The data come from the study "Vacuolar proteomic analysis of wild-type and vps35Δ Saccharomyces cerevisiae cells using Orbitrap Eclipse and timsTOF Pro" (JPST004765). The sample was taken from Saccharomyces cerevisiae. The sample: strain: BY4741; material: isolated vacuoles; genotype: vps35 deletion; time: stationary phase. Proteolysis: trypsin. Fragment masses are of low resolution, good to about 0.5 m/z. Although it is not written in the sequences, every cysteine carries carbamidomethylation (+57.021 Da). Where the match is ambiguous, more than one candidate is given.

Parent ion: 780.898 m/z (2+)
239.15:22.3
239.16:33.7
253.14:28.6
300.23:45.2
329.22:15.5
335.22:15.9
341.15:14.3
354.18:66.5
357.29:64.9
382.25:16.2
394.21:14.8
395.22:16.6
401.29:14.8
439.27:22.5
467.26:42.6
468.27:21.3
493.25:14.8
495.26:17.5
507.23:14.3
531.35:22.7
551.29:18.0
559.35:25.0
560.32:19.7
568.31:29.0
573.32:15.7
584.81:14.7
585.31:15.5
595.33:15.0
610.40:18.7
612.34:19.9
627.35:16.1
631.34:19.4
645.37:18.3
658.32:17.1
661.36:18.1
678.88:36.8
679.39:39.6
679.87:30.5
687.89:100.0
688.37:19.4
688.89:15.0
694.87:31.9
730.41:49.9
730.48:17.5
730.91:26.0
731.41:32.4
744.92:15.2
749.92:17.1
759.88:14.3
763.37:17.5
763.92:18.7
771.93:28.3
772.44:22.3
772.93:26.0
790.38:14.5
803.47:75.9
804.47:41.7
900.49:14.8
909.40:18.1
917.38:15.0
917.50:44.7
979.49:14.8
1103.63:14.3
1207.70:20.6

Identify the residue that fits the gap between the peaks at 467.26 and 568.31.
The difference is 101.05, which corresponds to threonine (T), residue mass 101.05.

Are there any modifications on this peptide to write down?
Modifications to report: none.

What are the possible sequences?
THDLTSDFLSSPLK
Estimated confidence: 0.99

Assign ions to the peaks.
239.16 = b2 | 354.18 = b3 | 357.29 = y3 | 439.27 = a4 | 467.26 = b4 | 531.35 = y5 | 568.31 = b5 | 627.35 = a6 | 730.41 = y13²⁺ | 771.93 = precursor-H2O²⁺ | 917.50 = b8 | 1207.70 = y11

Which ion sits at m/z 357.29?
At m/z 357.29: y3, corresponding to the last 3 residues (PLK), charge 1+.